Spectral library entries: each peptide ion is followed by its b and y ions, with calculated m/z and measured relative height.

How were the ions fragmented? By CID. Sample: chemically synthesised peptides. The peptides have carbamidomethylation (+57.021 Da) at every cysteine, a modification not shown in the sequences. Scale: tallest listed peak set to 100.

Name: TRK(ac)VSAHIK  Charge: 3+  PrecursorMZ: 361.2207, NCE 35
129.582 9 b2++
130.602 6 y2++
147.113 8 y1
199.132 7 y3++
214.634 18 b3++
234.650 4 y4++
258.156 10 b2
260.197 13 y2
264.169 8 b4++
278.166 29 y5++
307.685 21 b5++
327.700 5 y6++
343.203 13 b6++
397.256 32 y3
411.733 40 b7++
412.753 7 y7++
428.262 51 b3
468.293 54 y4
490.804 4 y8++
527.330 15 b4
555.325 100 y5
614.362 3 b5
654.393 3 y6
685.399 6 b6
822.458 2 b7

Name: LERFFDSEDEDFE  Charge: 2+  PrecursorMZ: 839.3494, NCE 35
243.134 1 b2
295.129 26 y2
399.235 11 b3
410.156 10 y3
539.198 7 y4
546.303 9 b4
570.254 4 b9++
634.775 7 b10++
654.225 13 y5
692.289 79 b11++
693.372 30 b5
765.823 100 b12++
782.807 2 y12++
783.268 7 y6
808.399 47 b6
870.300 13 y7
895.431 14 b7
985.327 14 y8
1024.473 36 b8
1132.395 7 y9
1139.500 19 b9
1268.543 35 b10
1279.464 6 y10
1383.570 52 b11
1435.565 3 y11
1530.638 9 b12

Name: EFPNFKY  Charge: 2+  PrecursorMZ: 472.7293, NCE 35
182.081 11 y1
277.118 6 b2
310.176 31 y2
334.674 100 y5++
382.192 2 b6++
457.245 11 y3
571.287 6 y4
668.340 26 y5
763.377 3 b6

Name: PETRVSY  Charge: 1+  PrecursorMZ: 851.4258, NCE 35
484.251 8 b4
524.283 1 y4
583.320 3 b5
625.330 100 y5
670.352 4 b6

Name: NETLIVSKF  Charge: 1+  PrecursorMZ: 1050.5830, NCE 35
345.140 16 b3
381.213 20 y3
458.225 39 b4
480.282 52 y4
571.309 100 b5
593.366 30 y5
670.377 91 b6
706.450 13 y6
757.409 51 b7
807.497 35 y7
885.504 22 b8
936.540 3 y8

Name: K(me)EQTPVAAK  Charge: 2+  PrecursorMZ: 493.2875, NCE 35
147.113 8 y1
194.631 1 y4++
218.150 20 y2
243.158 2 y5++
272.160 5 b2
289.187 17 y3
299.663 7 b5++
349.198 5 b6++
357.711 5 y7++
384.716 10 b7++
388.255 3 y4
400.219 7 b3
420.235 5 b8++
422.232 3 y8++
485.308 100 y5
501.267 6 b4
586.356 7 y6
598.320 5 b5
697.388 41 b6
714.414 16 y7
768.425 67 b7
839.462 75 b8
843.457 15 y8